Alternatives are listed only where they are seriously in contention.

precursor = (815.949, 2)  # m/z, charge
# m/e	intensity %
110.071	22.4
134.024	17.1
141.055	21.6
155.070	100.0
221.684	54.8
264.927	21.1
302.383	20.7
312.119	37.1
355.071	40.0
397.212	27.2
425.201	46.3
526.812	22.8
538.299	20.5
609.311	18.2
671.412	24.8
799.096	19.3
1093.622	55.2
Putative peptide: [Gln->pyro-Glu]-QAEILGDHLLNLGVR
Reliability: 0.90
Mods: cyclisation to pyroglutamate on the N-terminus
Matched intensity: 36%
Order not shown by the fragments: Q1-E3, G6-L9, L10-R15
Peaks accounted for:
110.071: immonium H
312.119: b3
425.201: b4
538.299: y10-H2O(2+)
671.412: y6
1093.622: y10

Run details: Digestion of the proteins employed trypsin. Instrument used: Orbitrap Fusion. Processing: isotope clusters collapsed and converted to charge 1; other peaks left as measured.